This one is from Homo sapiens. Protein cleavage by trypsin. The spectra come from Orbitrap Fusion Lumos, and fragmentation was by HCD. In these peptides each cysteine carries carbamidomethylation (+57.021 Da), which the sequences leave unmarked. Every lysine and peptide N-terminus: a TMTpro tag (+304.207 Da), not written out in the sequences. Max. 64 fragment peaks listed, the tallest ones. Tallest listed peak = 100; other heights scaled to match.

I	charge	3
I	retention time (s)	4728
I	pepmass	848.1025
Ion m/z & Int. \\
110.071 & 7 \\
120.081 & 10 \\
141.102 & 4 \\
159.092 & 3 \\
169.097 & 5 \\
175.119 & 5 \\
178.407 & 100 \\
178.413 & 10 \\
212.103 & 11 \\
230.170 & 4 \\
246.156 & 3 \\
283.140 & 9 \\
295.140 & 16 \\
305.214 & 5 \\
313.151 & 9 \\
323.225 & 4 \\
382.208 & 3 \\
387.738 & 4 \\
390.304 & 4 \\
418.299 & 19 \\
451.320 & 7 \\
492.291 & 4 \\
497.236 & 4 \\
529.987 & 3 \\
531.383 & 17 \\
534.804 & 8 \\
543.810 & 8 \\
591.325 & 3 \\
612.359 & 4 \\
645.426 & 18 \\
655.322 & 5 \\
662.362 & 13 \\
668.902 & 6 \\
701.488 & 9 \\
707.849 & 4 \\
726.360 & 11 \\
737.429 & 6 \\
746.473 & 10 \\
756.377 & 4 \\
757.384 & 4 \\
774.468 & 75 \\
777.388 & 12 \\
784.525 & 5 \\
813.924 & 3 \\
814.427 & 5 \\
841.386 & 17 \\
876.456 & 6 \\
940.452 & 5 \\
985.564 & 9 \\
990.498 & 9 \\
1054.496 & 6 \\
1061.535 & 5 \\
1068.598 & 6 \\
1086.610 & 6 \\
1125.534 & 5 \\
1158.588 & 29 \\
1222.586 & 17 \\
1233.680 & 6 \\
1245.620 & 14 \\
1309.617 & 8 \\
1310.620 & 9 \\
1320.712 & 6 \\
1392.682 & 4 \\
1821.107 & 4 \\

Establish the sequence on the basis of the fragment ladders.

With m/z 848.1025 and charge 3+, the precursor has a neutral mass of 2541.286 Da.

For the y series, read from the C-terminus and start from water plus a proton (19.018):
y1 175.119: +156.101 = R
y(n) 655.322: +480.203 = an unresolved gap
y(n) 726.360: +71.038 = A
y(n) 841.386: +115.026 = D
y(n) 940.452: +99.066 = V
y(n) 1054.496: +114.044 = N
y(n) 1125.534: +71.038 = A
y(n) 1222.586: +97.052 = P
y(n) 1309.617: +87.031 = S
Mass difference, last y ion to MH+: 1232.68 = an unresolved gap

We read the b series from the N-terminus, starting from a proton (1.007):
b1 418.299: +417.292 = L/I with the terminal +304.21
b2 531.383: +113.084 = L/I
b3 645.426: +114.043 = N
b4 774.468: +129.042 = E
b6 985.564: +211.096 = a gap that could be N + P
b7 1086.610: +101.046 = T
b8 1233.680: +147.070 = F
b9 1320.712: +87.032 = S

That gives LLNE<gap 211.096>TFSPANVDA<gap 480.203>R; these steps do not settle the rest. Each L may be isoleucine.

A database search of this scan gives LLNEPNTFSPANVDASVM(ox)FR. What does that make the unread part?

211.096 = PN (calculated 211.096)
480.203 = SVM(ox)F (calculated 480.204)
The whole peptide comes to 2541.286 Da, against 2541.286 measured.

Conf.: very high, 99%
Ions assigned:
m/z 175.119: y1
m/z 655.322: y5
m/z 726.360: y6
m/z 841.386: y7
m/z 940.452: y8
m/z 1054.496: y9
m/z 1125.534: y10
m/z 1222.586: y11
m/z 1309.617: y12
m/z 418.299: b1
m/z 531.383: b2
m/z 645.426: b3
m/z 774.468: b4
m/z 985.564: b6
m/z 1086.610: b7
m/z 1233.680: b8
m/z 1320.712: b9
m/z 591.325: y5-CH4SO
m/z 662.362: y6-CH4SO
m/z 777.388: y7-CH4SO
m/z 876.456: y8-CH4SO
m/z 990.498: y9-CH4SO
m/z 1061.535: y10-CH4SO
m/z 1158.588: y11-CH4SO
m/z 1245.620: y12-CH4SO
m/z 1392.682: y13-CH4SO
m/z 1068.598: b7-H2O
m/z 390.304: a1
m/z 746.473: a4
m/z 283.140: int. PAN
m/z 295.140: int. PNT-H2O
m/z 313.151: int. PNT
m/z 382.208: int. PANV
m/z 497.236: int. PANVD
m/z 120.081: immonium F
m/z 305.214: cleaved tag
m/z 1310.620: y12 iso1